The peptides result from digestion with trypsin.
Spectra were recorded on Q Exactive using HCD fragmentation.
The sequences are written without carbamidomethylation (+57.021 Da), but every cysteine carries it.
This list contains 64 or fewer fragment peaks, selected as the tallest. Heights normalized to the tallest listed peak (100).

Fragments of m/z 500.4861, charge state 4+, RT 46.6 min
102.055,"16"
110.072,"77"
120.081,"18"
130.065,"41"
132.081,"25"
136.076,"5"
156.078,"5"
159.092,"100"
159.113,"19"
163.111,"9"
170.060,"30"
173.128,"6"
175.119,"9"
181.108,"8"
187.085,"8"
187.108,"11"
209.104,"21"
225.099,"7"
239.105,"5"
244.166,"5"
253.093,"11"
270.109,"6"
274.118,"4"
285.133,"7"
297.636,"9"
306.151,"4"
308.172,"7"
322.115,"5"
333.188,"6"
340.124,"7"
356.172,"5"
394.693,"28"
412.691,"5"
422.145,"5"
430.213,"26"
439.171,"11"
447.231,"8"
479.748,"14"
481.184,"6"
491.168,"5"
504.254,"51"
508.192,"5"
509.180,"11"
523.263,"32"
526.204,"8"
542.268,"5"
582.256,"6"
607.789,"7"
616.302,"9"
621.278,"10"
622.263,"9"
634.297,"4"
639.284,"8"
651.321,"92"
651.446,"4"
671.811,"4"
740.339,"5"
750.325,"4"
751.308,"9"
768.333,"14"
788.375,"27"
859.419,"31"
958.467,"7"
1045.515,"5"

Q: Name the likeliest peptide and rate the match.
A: WDHSLEWSVAHFGNASR
Estimated probability: 0.99
Other possibilities: n/a

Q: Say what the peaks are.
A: Imm-E = 102.055, Imm-H = 110.072, Imm-F = 120.081, Imm-W = 159.092, int. SV-CO = 159.113, y1 = 175.119, int. AH-CO = 181.108, int. SV = 187.108, int. AH = 209.104, int. HS = 225.099, int. DH = 253.093, a2 = 274.118, int. HF = 285.133, int. VAH = 308.172, int. DHS-H2O = 322.115, y3 = 333.188, int. DHS = 340.124, int. AHF = 356.172, y7(2+) = 394.693, y8(2+) = 430.213, b3 = 439.171, y4 = 447.231, y9(2+) = 479.748, y5 = 504.254, b4-H2O = 508.192, y10(2+) = 523.263, b4 = 526.204, y11-NH3(2+) = 607.789, y11(2+) = 616.302, b5-H2O = 621.278, y6-NH3 = 634.297, b5 = 639.284, y6 = 651.321, y12-H2O(2+) = 671.811, a6 = 740.339, b6-H2O = 750.325, b6 = 768.333, y7 = 788.375, y8 = 859.419, y10 = 1045.515

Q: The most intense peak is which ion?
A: m/z: 159.092 | Ion: Imm-W | Description: the immonium ion of tryptophan

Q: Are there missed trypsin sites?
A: No missed sites.

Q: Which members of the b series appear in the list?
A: b3, b4, b5 and b6.